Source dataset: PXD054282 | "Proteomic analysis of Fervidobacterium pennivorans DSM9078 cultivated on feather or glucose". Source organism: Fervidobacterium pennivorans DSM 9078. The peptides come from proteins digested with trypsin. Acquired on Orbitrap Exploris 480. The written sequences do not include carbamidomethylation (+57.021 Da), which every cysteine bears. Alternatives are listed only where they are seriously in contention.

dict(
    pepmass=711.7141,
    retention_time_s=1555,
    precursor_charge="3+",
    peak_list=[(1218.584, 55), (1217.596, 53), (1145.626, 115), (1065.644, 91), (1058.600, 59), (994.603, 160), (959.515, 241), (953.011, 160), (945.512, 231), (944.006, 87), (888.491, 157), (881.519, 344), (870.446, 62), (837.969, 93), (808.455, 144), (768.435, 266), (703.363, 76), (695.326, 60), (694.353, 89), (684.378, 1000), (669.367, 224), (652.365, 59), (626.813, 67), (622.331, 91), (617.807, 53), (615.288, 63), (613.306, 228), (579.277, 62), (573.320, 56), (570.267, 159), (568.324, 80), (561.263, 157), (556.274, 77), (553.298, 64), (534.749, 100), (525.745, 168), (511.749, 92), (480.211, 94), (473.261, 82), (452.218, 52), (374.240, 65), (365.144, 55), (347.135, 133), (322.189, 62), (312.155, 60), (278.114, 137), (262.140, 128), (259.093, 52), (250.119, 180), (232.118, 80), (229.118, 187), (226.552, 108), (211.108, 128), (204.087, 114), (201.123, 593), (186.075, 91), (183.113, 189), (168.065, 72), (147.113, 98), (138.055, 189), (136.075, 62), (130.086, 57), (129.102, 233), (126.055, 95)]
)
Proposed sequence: EVETGTKEGHAIIVTGHNLK, secure
Mods: none
Theoretical neutral mass: 2132.1226 Da
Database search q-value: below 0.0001
Species: Fervidobacterium pennivorans
Order not fixed by the main ion series: E1-V2, G5-H10, G16-H17, N18-L19
Ions assigned:
y1 +K	147.113
y3 +NL	374.240
y5 +GH	568.324
y6 +T	669.367
y7 +V	768.435
y8 +I	881.519
y9 +I	994.603
y10 +A	1065.644
y16++	837.969
y17++ +T	888.491
y18++ +E	953.011
b2 +EV	229.118
b10++	534.749
b11++ +A	570.267
b12++ +I	626.813
y1-H2O	129.102
y1-NH3	130.086
y18-H2O++	944.006
b2-H2O	211.108
b10-H2O++	525.745
b11-H2O++	561.263
b12-H2O++	617.807
a2	201.123
int HAI	322.189